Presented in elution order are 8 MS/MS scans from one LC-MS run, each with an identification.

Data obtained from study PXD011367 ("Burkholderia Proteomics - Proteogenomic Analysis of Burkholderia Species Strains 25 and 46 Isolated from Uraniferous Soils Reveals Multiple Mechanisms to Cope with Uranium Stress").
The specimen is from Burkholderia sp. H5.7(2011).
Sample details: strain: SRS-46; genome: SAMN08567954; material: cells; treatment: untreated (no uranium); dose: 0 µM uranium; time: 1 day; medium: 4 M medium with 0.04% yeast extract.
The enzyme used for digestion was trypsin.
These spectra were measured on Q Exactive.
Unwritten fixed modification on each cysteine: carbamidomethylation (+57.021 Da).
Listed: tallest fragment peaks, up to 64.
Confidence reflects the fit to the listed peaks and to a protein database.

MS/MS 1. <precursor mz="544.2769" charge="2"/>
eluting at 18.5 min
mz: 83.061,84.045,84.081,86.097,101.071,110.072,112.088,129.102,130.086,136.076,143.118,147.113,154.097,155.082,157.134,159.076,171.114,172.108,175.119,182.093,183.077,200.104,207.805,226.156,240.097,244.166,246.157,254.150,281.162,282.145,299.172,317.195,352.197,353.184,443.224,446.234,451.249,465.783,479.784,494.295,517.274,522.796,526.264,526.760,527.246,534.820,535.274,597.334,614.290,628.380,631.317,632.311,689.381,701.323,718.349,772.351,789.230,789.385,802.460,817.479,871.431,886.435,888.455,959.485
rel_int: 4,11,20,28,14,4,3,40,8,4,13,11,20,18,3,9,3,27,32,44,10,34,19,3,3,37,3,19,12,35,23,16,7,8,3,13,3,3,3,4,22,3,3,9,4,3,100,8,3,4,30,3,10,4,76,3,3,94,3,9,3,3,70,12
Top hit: QAVASNAEAAR
How sure: near certain, 99%
Competing matches: none
Formula: C43H74N16O17
Error: -2.3 ppm
Labelled peaks:
y1	175.119
y2	246.157
y3	317.195
y4	446.234
y5	517.274
y6	631.317
y7	718.349
y8	789.385
y9	888.455
y10	959.485
b2	200.104
b3	299.172
y6-NH3	614.290
y7-NH3	701.323
y9-NH3	871.431
b2-H2O	182.093
b2-NH3	183.077
b3-H2O	281.162
b3-NH3	282.145
b4-H2O	352.197
b4-NH3	353.184
a1	101.071
a2	172.108
p-H2O(2+)	535.274
internal-AV-CO	143.118
internal-AS	159.076
internal-AV	171.114
immonium E-H2O	84.045
immonium R-NH3	112.088

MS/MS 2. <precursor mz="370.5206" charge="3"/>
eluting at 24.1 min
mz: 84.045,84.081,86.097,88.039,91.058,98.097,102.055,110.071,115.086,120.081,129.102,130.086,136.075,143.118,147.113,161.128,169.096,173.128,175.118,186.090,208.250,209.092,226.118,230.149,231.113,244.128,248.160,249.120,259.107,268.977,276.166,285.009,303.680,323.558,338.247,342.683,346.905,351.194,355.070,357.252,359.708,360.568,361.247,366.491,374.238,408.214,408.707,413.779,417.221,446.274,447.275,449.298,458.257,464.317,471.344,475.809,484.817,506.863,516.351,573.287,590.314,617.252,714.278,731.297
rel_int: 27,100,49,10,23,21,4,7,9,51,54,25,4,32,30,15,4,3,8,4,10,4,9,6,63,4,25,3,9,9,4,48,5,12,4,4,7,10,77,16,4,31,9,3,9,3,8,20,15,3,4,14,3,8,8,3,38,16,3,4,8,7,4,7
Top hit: EFDKDNLTK
How sure: near certain, 99%
Competing matches: none
Formula: C48H76N12O18
Error: -0.1 ppm
Labelled peaks:
y1	147.113
y2	248.160
y3	361.247
y5	590.314
y6(2+)	359.708
y7(2+)	417.221
y1-H2O	129.102
y1-NH3	130.086
y2-H2O	230.149
y4-NH3	458.257
y5-NH3	573.287
y6-NH3(2+)	351.194
y7-H2O(2+)	408.214
y7-NH3(2+)	408.707
b2-H2O	259.107
b5-H2O	617.252
b6-H2O	731.297
a1	102.055
a2	249.120
immonium E-H2O	84.045
immonium K-NH3	84.081
immonium L/I	86.097
immonium D	88.039
immonium F	120.081

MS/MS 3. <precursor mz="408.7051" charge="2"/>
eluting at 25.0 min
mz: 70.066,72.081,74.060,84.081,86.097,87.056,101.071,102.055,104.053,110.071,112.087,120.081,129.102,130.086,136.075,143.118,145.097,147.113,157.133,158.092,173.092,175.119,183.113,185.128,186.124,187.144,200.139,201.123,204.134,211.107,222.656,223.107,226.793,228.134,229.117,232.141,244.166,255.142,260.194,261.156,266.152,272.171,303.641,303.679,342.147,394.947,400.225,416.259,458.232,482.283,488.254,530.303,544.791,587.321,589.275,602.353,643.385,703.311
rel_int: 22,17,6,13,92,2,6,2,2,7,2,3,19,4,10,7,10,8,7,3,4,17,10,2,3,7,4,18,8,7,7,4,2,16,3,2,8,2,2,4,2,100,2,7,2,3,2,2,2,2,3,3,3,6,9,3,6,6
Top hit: LNMADPR
How sure: near certain, 99%
Competing matches: none
Formula: C33H57N11O11S
Error: -0.4 ppm
Labelled peaks:
y1	175.119
y2	272.171
y4	458.232
y5	589.275
y6	703.311
b2	228.134
y1-NH3	158.092
y2-NH3	255.142
b2-NH3	211.107
b3-NH3	342.147
a2	200.139
immonium P	70.066
immonium L/I	86.097
immonium N	87.056
immonium M	104.053
immonium R-NH3	112.087

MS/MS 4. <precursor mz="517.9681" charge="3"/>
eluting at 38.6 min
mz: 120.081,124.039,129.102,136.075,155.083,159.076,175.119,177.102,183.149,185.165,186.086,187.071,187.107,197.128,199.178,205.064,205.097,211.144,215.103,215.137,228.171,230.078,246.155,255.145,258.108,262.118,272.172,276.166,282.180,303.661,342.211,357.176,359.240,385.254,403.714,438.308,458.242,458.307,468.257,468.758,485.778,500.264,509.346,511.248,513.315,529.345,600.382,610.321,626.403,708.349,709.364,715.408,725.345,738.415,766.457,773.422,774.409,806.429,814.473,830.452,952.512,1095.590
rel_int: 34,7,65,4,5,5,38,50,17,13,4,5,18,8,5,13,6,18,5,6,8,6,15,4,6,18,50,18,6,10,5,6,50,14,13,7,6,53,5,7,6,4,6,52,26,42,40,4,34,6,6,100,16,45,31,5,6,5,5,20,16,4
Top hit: KVPIANDVDAAVIAR
How sure: near certain, 99%
Competing matches: none
Formula: C68H118N20O21
Error: +2.9 ppm
Labelled peaks:
y1	175.119
y2	246.155
y3	359.240
y4	458.307
y5	529.345
y6	600.382
y7	715.408
y8	814.473
b2	228.171
b4	438.308
b5	509.346
b7	738.415
b9	952.512
y3-NH3	342.211
b2-NH3	211.144
internal-DA-CO	159.076
internal-AN	186.086
internal-DA	187.071
internal-DV-CO	187.107
internal-VP	197.128
internal-DV	215.103
internal-ND	230.078
internal-DAA	258.108
internal-PIA	282.180
internal-VDAA	357.176
internal-PIAND	511.248
internal-PIANDV	610.321

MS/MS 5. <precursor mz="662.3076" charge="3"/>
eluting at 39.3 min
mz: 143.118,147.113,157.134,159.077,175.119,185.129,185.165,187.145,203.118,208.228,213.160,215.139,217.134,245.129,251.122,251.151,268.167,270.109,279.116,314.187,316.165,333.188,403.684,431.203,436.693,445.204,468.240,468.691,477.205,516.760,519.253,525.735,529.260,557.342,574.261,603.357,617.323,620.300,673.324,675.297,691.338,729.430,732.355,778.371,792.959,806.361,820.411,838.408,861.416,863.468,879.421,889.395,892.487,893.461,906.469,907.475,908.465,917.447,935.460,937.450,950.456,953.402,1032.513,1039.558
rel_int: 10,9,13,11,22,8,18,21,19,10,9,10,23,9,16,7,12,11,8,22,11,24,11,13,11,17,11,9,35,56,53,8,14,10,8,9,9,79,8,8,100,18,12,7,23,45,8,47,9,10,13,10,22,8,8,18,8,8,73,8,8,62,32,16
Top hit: FMLHYNM[Oxidation]PPFATGETGR
How sure: near certain, 99%
Competing matches: none
Formula: C89H129N23O25S2
Error: +1.9 ppm
Labelled peaks:
y1	175.119
y3	333.188
y5	519.253
y6	620.300
y7	691.338
y8	838.408
y9	935.460
y10	1032.513
y10(2+)	516.760
b2	279.116
b4	529.260
b6	806.361
b6(2+)	403.684
b7	953.402
b7(2+)	477.205
b8(2+)	525.735
b9(2+)	574.261
y3-NH3	316.165
y4-NH3	445.204
y7-H2O	673.324
y9-H2O	917.447
b7-NH3(2+)	468.691
a2	251.122
a6	778.371
internal-TG	159.077
internal-PF-CO	217.134
internal-PF	245.129
internal-LH	251.151
Apparently also in the isolation window: VSVFYTAPTAIR [z=2] - y5 557.342, y7 729.430, y8 892.487, y9 1039.558

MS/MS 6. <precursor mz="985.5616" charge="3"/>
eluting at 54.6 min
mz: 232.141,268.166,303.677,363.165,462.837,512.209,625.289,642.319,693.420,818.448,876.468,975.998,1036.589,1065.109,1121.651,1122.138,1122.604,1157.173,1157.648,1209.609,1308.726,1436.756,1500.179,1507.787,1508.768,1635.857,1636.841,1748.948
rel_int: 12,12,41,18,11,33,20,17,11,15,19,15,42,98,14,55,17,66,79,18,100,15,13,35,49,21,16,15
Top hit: TAAGNNIAIGPILLGAAQPVHVLTESATVR
How sure: very likely, 90%
Competing matches: none
Formula: C130H220N38O40
Error: +9.5 ppm
Labelled peaks:
y8	876.468
y12	1308.726
y16	1635.857
y16(2+)	818.448
y17	1748.948
y20(2+)	1036.589
y21(2+)	1065.109
y22(2+)	1121.651
y23(2+)	1157.173
b7	642.319
b6-NH3	512.209
b7-NH3	625.289
internal-IGP	268.166

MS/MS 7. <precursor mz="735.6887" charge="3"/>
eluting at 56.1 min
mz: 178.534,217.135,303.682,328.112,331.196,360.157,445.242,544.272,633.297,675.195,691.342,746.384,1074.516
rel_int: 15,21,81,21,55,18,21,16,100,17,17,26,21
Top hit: MLDLAFPDDIAEQLGMNPSK
How sure: very likely, 90%
Competing matches: none
Formula: C96H153N23O32S2
Error: -2.3 ppm
Labelled peaks:
y3	331.196
y4	445.242
y6	633.297
y7	746.384
y10	1074.516
b3	360.157
b5	544.272
b6	691.342
a2	217.135
internal-PDD	328.112

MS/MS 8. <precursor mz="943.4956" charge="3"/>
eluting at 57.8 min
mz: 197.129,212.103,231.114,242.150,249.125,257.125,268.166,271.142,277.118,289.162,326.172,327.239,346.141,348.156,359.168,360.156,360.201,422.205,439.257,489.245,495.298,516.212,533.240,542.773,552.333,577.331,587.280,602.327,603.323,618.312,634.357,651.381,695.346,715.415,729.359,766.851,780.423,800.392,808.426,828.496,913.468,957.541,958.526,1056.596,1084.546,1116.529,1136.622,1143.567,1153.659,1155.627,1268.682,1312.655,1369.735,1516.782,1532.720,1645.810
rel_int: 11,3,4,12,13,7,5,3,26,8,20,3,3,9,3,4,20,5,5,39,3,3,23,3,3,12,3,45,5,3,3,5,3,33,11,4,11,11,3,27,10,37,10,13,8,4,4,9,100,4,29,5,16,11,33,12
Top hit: FEAGQPVALNGVEFTDPVELLLEANR
How sure: near certain, 99%
Competing matches: none
Formula: C127H198N32O41
Error: +9.1 ppm
Labelled peaks:
y2	289.162
y3	360.201
y4	489.245
y5	602.327
y6	715.415
y7	828.496
y8	957.541
y9	1056.596
y10	1153.659
y10(2+)	577.331
y11	1268.682
y12	1369.735
y13	1516.782
b2	277.118
b3	348.156
b5	533.240
b7	729.359
b8	800.392
b9	913.468
b11	1084.546
b13	1312.655
y10-NH3	1136.622
b5-NH3	516.212
a2	249.125
internal-PV	197.129
internal-AGQ	257.125
internal-PVA	268.166
internal-NGV	271.142
internal-PVE	326.172
internal-PVEL	439.257